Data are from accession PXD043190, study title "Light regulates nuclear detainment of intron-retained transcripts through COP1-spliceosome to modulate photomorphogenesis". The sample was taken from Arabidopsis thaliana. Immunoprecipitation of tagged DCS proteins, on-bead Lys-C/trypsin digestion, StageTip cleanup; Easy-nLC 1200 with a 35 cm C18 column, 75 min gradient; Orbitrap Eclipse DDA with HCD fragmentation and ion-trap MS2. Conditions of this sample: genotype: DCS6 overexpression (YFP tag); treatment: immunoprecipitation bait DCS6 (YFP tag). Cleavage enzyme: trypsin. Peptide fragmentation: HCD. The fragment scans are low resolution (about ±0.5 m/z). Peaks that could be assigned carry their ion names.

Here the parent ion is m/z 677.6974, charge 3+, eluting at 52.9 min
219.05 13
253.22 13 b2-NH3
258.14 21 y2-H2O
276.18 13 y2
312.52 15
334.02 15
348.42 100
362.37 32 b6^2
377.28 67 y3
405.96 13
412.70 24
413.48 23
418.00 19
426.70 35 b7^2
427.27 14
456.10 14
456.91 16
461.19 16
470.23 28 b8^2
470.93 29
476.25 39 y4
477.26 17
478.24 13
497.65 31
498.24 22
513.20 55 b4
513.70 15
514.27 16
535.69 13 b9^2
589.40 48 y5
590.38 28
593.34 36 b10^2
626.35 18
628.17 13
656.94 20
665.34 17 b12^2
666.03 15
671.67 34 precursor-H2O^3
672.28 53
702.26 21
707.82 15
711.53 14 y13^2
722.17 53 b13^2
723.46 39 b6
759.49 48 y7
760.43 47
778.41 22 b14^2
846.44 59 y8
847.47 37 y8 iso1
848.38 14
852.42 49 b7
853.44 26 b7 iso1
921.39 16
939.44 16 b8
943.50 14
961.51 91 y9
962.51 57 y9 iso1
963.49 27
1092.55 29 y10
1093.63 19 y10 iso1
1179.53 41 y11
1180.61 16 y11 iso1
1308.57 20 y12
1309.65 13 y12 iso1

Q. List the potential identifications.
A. LRKDPLESMDSGILVTEK
Est. probability: 0.99

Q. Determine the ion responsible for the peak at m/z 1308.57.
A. Ion: y12. m/z: 1308.57. Corresponds to the last 12 residues (ESMDSGILVTEK), charge 1+.

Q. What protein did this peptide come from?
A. Magnesium-chelatase subunit ChlI-2, chloroplastic (CHLI2, Q5XF33), residues 395 to 412 (not unique: other genes encoding it, 3).

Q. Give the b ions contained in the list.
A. b4, b6, b7, b8, b9, b10, b12, b13 and b14.